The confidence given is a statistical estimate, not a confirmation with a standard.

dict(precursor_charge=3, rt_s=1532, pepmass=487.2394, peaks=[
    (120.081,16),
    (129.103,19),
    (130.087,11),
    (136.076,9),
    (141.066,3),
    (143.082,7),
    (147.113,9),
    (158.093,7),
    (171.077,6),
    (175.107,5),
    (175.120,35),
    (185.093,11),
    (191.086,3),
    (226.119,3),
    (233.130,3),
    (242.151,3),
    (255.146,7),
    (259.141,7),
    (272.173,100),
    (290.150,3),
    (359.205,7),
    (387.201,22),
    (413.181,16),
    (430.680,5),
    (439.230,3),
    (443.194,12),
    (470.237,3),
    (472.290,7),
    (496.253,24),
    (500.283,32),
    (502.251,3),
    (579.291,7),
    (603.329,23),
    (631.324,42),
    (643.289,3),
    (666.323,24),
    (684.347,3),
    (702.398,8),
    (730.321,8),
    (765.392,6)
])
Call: RTELMVSM[Oxidation]GYTR 99%
Modified residues: oxidation on M8
Chemical formula: C60H102N18O20S2
Calculated mass: 1458.6959 Da
Matched intensity: 51%
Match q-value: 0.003
Measured neutral mass: 1458.696 Da
Assignments: 136.08 is Imm-Y, 158.09 is y1-NH3, 175.12 is y1, 259.14 is y2-NH3, 359.21 is a3, 387.20 is b3, 439.23 is y3, 472.29 is a4, 496.25 is y4, 500.28 is b4, 579.29 is y5-CH4SO, 603.33 is a5, 631.32 is b5, 643.29 is y5, 666.32 is y6-CH4SO, 730.32 is y6, 765.39 is y7-CH4SO

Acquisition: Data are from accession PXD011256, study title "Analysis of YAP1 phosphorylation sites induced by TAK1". Source species: Homo sapiens. The study maps YAP residues phosphorylated by the kinase TAK1. Flag-tagged YAP was immunoprecipitated from HEK293T cells co-transfected with HA-tagged wild-type TAK1 or a kinase-dead TAK1 mutant, and its phosphorylation sites were compared by LC-MS/MS. Sample details: strain: HEK293T; material: cells; genotype: Flag-YAP with HA-TAK1 overexpression; extract: anti-Flag immunoprecipitate (YAP). The peptides result from digestion with trypsin. For these measurements the instrument was LTQ Orbitrap Elite and fragmentation was done by HCD.